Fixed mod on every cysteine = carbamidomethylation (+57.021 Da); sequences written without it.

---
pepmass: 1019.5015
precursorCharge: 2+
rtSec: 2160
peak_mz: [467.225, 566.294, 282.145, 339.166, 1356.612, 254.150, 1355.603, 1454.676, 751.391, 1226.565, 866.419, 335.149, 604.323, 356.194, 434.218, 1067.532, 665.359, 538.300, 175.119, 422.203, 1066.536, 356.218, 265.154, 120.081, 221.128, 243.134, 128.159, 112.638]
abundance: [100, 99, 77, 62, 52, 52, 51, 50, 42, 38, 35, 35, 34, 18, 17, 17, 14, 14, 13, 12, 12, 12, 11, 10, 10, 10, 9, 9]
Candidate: GELGQVVECSLDFGLVCR (confidence 55%) / EGLGQVVECSLDFGLVCR (confidence 35%)
Annotation (best match): y1 +R (175.12) | y2 +C (335.15) | y3 +V (434.22) | y5 +GL (604.32) | y6 +F (751.39) | y7 +D (866.42) | y9 +SL (1066.54) | y10 +C (1226.57) | y11 +E (1355.60) | y12 +V (1454.68) | b3-H2O (282.15) | b4-H2O (339.17) | b5-H2O (467.23) | b6-H2O (566.29) | b7-H2O (665.36) | EL internal (243.13) | Imm-F (120.08) | y11 iso1 (1356.61)

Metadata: In terms of species, the sample is from Homo sapiens. Proteins were cut into peptides with trypsin. Spectrometer: Q Exactive HF.